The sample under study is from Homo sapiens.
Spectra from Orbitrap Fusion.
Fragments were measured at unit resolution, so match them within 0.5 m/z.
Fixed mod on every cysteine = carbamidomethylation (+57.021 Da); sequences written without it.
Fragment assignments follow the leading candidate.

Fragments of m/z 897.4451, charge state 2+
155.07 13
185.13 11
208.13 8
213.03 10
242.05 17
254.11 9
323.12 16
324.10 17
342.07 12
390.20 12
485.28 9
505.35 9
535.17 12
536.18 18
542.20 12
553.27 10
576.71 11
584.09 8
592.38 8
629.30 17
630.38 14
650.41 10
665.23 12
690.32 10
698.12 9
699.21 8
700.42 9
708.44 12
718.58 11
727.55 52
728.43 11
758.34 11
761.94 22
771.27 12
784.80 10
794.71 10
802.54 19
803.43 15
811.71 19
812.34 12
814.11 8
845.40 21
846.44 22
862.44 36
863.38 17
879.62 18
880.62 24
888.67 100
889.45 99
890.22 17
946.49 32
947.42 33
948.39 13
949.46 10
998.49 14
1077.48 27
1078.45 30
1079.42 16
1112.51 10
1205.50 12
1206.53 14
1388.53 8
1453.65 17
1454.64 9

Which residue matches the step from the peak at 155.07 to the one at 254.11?
Peak-to-peak difference 99.04; matches valine (V), residue mass 99.07.

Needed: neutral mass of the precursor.
Neutral mass: 1792.876 Da; formula: (m/z − 1.00728) × 2.

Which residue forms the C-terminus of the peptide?
Lysine [K].

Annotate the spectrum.
y1 = 155.07, b2-H2O = 208.13, y2 = 254.11, b3-H2O = 323.12, b3-NH3 = 324.10, y3 = 390.20, y4 = 505.35, b5-H2O = 535.17, b5-NH3 = 536.18, b5 = 553.27, b6-NH3 = 665.23, y12^2 = 727.55, y13^2 = 784.80, y7-NH3 = 845.40, y7 = 862.44, y7 iso1 = 863.38, parent-H2O^2 = 888.67, y8 = 998.49, y9 = 1112.51, y12 = 1453.65, y12 iso1 = 1454.64

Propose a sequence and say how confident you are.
{"QPDPDENK(+8)PMEDK(+8)VK(+8)": 0.99}